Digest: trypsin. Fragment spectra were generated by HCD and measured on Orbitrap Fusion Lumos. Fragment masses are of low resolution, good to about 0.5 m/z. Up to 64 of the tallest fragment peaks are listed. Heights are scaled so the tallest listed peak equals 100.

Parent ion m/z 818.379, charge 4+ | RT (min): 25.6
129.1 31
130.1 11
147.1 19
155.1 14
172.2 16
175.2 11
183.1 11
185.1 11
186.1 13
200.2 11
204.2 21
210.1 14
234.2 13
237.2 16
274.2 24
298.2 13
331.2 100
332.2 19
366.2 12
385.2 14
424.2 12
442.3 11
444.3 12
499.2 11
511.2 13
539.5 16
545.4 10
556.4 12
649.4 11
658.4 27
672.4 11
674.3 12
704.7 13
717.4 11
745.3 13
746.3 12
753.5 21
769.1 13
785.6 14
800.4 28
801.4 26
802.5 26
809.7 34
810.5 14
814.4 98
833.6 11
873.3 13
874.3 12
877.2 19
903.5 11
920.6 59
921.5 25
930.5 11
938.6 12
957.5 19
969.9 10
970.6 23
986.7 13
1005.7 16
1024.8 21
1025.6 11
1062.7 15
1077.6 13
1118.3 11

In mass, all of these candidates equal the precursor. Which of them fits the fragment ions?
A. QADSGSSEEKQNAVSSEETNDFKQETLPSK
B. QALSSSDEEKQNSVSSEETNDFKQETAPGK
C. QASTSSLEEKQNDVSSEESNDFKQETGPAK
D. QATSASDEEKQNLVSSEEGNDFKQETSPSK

A

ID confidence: confident
Matched peaks: y1 at 147.1 | y2 at 234.2 | y3 at 331.2 | y4 at 444.3 | y5 at 545.4 | y6 at 674.3 | y7 at 802.5 | y8 at 930.5 | y9 at 1077.6 | y9²⁺ at 539.5 | y13²⁺ at 769.1 | y14²⁺ at 833.6 | y15²⁺ at 877.2 | y16²⁺ at 920.6 | y17²⁺ at 969.9 | y18²⁺ at 1005.7 | y19²⁺ at 1062.7 | b2 at 200.2 | y1-H2O at 129.1 | b2-NH3 at 183.1 | b3-NH3 at 298.2 | b8-NH3 at 745.3 | b9-H2O at 873.3 | a2 at 172.2